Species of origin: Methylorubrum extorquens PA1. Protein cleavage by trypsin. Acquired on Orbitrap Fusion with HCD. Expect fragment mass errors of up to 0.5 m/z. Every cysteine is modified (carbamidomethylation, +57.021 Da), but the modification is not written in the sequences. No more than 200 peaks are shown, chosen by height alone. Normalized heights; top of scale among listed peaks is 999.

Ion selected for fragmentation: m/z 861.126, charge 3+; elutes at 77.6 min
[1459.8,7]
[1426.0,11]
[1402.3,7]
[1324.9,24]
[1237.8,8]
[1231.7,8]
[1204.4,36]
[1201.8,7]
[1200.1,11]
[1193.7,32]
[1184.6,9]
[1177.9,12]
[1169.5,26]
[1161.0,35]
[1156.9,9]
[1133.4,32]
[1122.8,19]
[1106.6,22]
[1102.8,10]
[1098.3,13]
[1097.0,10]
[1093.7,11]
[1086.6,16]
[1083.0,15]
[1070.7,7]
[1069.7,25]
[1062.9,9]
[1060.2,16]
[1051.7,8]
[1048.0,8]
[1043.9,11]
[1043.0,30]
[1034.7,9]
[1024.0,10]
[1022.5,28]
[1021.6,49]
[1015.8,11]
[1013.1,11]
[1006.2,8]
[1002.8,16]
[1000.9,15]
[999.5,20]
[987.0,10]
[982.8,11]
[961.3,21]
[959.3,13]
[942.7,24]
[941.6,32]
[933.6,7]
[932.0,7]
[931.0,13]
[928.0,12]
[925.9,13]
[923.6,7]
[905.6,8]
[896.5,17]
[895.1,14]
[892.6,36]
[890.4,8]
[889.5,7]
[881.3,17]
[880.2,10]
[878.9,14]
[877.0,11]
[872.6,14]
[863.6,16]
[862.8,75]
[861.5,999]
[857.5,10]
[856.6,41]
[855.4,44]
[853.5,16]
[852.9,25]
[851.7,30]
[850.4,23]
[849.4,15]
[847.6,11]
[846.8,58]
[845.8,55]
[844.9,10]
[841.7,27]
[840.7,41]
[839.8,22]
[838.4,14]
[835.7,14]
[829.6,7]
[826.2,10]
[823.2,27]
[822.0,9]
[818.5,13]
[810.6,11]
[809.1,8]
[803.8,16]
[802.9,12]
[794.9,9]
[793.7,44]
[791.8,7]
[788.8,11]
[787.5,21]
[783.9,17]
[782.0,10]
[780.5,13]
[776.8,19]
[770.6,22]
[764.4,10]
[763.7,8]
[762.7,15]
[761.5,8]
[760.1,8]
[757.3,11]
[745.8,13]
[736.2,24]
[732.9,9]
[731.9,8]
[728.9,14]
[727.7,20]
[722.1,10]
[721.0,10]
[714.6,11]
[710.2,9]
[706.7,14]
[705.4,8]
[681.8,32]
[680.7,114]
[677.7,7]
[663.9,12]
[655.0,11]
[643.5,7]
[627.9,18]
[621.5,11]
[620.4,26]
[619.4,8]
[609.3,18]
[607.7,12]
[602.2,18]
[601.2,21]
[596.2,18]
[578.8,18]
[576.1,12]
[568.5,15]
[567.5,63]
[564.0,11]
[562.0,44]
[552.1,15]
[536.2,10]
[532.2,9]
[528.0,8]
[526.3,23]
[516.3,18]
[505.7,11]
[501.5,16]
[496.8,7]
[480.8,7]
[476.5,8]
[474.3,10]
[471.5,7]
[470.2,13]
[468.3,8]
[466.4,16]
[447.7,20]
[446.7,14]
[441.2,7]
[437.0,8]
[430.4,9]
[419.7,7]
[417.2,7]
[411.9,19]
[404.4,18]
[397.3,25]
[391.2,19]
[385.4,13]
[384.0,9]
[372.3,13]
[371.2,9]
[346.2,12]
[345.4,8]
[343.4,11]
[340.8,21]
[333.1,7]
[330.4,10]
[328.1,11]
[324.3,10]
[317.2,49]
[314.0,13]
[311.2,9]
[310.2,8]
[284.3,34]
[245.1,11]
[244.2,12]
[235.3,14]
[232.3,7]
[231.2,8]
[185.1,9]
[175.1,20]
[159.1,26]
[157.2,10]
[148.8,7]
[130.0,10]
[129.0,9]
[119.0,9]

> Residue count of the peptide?
A total of 24 residues.

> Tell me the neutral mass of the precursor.
Evaluating 3 × (m/z − 1.00728) gives 2580.356 Da.

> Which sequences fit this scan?
DLVRDGAITQSTSDTEVILHLAAR (confidence 99%)

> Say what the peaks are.
175.1 (y1+) | 317.2 (y3+) | 430.4 (y4+) | 466.4 (b4-H2O+) | 471.5 (b9++) | 562.0 (y10++) | 567.5 (y5+) | 568.5 (y5+ isotope) | 680.7 (y6+) | 681.8 (y6+ isotope) | 757.3 (y14++) | 793.7 (y7+) | 840.7 (b8+) | 841.7 (b8+ isotope) | 845.8 (b16++) | 855.4 (prec-H2O+++) | 892.6 (y8+) | 895.1 (b17++) | 923.6 (b9-H2O+) | 941.6 (b9+) | 942.7 (b9+ isotope) | 1021.6 (y9+) | 1022.5 (y9+ isotope) | 1051.7 (b10-H2O+) | 1069.7 (b10+) | 1070.7 (b10+ isotope) | 1122.8 (y10+) | 1133.4 (b21++) | 1204.4 (b23++) | 1237.8 (y11+) | 1324.9 (y12+) | 1459.8 (b14+)